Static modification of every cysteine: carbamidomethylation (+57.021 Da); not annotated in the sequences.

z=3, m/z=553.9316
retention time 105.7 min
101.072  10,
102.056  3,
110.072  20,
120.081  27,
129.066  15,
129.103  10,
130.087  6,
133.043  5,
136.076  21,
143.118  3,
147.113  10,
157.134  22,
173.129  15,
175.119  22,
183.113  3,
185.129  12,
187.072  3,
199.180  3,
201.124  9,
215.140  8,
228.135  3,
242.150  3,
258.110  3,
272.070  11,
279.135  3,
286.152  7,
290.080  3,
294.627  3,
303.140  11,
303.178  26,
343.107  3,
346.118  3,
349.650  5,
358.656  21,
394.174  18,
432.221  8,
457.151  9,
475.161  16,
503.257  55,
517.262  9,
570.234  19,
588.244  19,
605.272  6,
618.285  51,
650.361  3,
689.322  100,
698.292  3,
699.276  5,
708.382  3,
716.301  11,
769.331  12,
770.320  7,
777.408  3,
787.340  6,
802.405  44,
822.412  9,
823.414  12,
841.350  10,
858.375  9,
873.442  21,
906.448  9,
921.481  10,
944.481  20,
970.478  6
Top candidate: QCAN[Deamidated]LQAAIADAEQR [70%]; Q[Deamidated]CANLQAAIADAEQR [30%]
Observed mass: 1658.773 Da
Peak annotations, assuming the first: y1 175.119, y2 303.178, y3 432.221, y4 503.257, y5 618.285, y6 689.322, y7 802.405, y8 873.442, y9 944.481, b4 475.161, b5 588.244, b6 716.301, b7 787.340, b8 858.375, y2-NH3 286.152, b2-NH3 272.070, b3-NH3 343.107, b4-H2O 457.151, b5-H2O 570.234, b6-H2O 698.292, b6-NH3 699.276, b7-H2O 769.331, b7-NH3 770.320, b8-NH3 841.350, a1 101.072, AI-CO internal 157.134, AI internal 185.129, AN[Deamidated] internal 187.072, LQ internal 242.150, EQ internal 258.110, E immonium 102.056, C(cam) immonium 133.043

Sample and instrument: Sampled organism(s): Homo sapiens. The sample: material: stimulated saliva; extract: LysC and trypsin digest; method: nano-LC C18 reversed phase, Q Exactive HF, top12 DDA HCD. The protein sample was treated with trypsin for digestion. Fragmentation technique: HCD.